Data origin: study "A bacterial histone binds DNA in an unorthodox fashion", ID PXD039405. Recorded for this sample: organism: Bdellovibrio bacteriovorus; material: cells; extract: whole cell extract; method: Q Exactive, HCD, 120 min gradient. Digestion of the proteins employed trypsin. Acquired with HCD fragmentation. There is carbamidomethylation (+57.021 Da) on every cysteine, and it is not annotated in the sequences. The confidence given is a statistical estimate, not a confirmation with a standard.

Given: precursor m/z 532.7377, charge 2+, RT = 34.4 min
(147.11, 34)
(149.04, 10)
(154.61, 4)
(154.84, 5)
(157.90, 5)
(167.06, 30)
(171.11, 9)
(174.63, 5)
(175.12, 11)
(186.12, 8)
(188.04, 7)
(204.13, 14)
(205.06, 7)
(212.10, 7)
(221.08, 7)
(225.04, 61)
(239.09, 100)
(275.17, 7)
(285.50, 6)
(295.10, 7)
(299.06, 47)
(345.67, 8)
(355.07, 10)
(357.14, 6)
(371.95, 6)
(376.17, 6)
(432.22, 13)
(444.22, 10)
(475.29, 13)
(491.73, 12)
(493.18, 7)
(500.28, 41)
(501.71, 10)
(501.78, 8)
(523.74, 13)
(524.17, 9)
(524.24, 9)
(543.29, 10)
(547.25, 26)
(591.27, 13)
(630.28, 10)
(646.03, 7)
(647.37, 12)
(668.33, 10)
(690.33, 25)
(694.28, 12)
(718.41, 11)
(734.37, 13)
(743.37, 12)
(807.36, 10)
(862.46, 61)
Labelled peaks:
175.12	y1
432.22	y3
547.25	y4
694.28	y5
807.36	y6
630.28	y5-CH4SO
743.37	y6-CH4SO
523.74	p-H2O^2+
Peptide: QEIM(+15.99)DQER - probable, 90%
Mods: oxidation on M4 | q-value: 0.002 | Source protein: Uncharacterized protein (AZI86_13570, A0A150WJE8) | Residues: 240-247 | Species: Bdellovibrio bacteriovorus | Observed mass: 1063.461 Da | Order not shown by the fragments: Q1-E2, Q6-E7